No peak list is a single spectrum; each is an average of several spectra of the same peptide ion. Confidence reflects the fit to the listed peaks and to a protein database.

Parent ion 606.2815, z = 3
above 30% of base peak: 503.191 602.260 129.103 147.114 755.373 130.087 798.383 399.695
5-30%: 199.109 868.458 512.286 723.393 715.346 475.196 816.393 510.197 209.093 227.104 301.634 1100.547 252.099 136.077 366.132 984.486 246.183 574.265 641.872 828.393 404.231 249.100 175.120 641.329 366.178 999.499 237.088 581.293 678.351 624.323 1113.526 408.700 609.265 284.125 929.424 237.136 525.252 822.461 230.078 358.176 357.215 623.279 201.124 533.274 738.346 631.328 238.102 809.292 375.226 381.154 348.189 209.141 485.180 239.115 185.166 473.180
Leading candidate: SAEH[Phospho]VLTMLNEHEVK, probability 0.99
Formula: C74H122N21O28PS
Monoisotopic mass: 1815.8227 Da
Source protein: Glutamine synthetase (glnA, P0A9C5)
Location: 2-16
Residues whose order the peaks leave open: S1-L6
Ions assigned: 147.114 is y1, 246.183 is y2, 375.226 is y3, 512.286 is y4, 641.329 is y5, 755.373 is y6, 868.458 is y7, 999.499 is y8, 1100.547 is y9, 475.196 is b8(2+), 129.103 is y1-H2O, 130.087 is y1-NH3, 357.215 is y3-H2O, 738.346 is y6-NH3, 366.178 is internal-HEV, 381.154 is internal-NEH, 510.197 is internal-NEHE

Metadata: The sample was taken from Escherichia coli. Fragmentation type: HCD.